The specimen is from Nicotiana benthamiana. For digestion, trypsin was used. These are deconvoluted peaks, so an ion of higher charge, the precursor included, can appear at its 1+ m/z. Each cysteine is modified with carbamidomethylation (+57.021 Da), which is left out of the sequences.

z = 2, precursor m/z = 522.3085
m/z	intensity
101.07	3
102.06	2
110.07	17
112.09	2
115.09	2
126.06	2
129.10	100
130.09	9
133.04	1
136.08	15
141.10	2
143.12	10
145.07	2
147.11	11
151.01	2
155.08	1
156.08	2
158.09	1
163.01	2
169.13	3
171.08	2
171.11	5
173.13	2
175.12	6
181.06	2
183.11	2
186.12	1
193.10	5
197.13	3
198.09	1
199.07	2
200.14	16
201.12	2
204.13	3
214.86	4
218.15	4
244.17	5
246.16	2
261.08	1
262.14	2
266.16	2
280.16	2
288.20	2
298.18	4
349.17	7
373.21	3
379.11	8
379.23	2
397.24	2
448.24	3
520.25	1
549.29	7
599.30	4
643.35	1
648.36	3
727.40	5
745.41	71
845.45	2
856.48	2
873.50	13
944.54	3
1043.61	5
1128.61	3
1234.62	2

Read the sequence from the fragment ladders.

Precursor: m/z 522.3085; charge: 2+; neutral mass: 1042.602 Da.

y ladder (C-terminus first), start = water + proton (19.018):
y1 147.11: +128.09 = K
y2 262.14: +115.03 = D
y3 349.17: +87.03 = S
y4 448.24: +99.07 = V
y5 549.29: +101.05 = T
y6 648.36: +99.07 = V
y7 745.41: +97.05 = P
y8 873.50: +128.09 = K
y9 944.54: +71.04 = A
Remainder from the last y ion to MH+: 99.07 = V

The matching sequence is VAKPVTVSDK, which has a calculated mass of 1042.602 Da.

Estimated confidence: 99%
Peak identities:
mz,ion
129.10,y1-H2O
745.41,y7
873.50,y8
147.11,y1
143.12,a2
130.09,y1-NH3
549.29,y5
349.17,y3
727.40,y7-H2O
1043.61,parent
171.11,b2
599.30,internal PVTVSD
298.18,internal PVT
648.36,y6
448.24,y4
373.21,y7++
944.54,y9
856.48,y8-NH3
379.23,b4-NH3
262.14,y2
397.24,internal PVTV
280.16,internal PVT-H2O